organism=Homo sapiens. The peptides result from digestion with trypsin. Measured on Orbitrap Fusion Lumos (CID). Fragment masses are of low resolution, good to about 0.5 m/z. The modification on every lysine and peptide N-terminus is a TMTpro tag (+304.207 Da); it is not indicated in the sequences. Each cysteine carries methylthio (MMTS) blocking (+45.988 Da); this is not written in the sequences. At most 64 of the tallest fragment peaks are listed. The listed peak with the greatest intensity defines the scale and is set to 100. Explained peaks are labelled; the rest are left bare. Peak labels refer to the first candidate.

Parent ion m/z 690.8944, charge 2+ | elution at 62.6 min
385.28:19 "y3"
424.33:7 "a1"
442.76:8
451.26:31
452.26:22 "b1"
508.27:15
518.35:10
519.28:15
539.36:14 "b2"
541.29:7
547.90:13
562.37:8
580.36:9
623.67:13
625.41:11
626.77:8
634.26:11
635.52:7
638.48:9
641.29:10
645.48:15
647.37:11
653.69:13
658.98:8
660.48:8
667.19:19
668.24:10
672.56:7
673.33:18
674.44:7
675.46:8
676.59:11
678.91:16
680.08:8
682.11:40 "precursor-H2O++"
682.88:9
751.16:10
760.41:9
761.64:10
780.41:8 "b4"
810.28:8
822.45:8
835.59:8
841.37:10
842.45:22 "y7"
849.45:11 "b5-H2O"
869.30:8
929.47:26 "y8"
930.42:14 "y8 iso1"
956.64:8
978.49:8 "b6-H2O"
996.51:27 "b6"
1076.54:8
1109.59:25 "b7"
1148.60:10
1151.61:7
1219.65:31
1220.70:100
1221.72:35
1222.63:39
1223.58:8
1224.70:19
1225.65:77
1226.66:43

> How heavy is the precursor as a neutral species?
Applying (m/z − 1.00728) × 2 yields 1379.774 Da.

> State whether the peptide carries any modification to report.
No.

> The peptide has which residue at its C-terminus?
The residue is arginine (R).

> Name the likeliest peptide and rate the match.
FSQLSELPR [99%]

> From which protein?
Rho GTPase-activating protein 32 (ARHGAP32, A7KAX9), residues 192 to 200.

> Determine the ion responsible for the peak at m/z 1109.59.
Assignment for m/z 1109.59: b7, i.e. the first 7 residues (FSQLSEL), charge 1+.

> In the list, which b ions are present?
b1, b2, b4, b6 and b7.